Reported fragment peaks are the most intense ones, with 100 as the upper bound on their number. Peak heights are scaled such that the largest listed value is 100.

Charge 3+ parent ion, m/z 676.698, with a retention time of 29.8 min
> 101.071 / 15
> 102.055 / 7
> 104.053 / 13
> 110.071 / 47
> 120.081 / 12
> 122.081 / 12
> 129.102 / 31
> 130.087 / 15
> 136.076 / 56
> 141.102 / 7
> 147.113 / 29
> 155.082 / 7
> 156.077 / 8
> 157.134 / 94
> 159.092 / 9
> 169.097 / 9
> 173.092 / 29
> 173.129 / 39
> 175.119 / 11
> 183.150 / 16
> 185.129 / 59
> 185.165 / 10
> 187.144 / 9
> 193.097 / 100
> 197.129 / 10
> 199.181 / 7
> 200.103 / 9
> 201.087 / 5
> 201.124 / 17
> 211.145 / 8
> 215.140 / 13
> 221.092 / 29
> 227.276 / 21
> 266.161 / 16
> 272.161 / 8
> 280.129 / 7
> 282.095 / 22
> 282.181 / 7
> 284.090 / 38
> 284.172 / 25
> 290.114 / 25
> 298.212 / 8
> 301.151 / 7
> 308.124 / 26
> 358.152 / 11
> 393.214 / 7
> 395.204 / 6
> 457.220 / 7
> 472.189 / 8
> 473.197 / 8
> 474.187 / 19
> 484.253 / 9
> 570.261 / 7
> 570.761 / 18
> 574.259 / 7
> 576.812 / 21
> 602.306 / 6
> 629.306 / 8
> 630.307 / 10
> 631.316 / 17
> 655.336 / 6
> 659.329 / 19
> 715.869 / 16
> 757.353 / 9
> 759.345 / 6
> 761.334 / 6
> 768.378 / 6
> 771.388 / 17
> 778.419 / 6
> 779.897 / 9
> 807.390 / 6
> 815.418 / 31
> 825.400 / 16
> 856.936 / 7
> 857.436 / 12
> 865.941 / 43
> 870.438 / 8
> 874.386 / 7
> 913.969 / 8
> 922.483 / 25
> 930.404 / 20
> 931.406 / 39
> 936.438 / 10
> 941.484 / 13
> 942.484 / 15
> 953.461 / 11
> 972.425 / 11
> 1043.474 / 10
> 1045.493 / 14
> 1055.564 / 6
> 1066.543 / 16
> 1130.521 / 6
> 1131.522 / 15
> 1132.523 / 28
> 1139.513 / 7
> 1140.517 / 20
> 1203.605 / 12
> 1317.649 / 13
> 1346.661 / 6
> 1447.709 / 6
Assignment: ALLTAQINHLQGHFAEHK - 0.99
Modifications: none
Share of listed intensity explained: 42%
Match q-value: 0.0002
Precursor neutral mass: 2027.072 Da
Stretches of unproven order: A1-L2, A15-E16
Peak identities:
157.134,a2
185.129,b2
110.071,immonium H
865.941,y15 2+
815.418,y14 2+
129.102,y1-H2O
147.113,y1
922.483,y16 2+
284.172,y2
659.329,y11 2+
631.316,y5
771.388,y13-NH3 2+
1066.543,y9
266.161,y2-H2O
825.400,y7
715.869,y12 2+
130.087,y1-NH3
101.071,immonium Q
1317.649,y11
941.484,b17 2+
857.436,y15-NH3 2+
1203.605,y10
120.081,immonium F
953.461,y8
936.438,y8-NH3
484.253,y4
779.897,y13 2+
913.969,y16-NH3 2+
298.212,b3
856.936,y15-H2O 2+
301.151,int TAQ
102.055,immonium E
602.306,y10 2+
768.378,y6
807.390,y7-H2O
395.204,y3-H2O

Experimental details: Peptides were generated by digestion with trypsin. Which fragmentation method? HCD.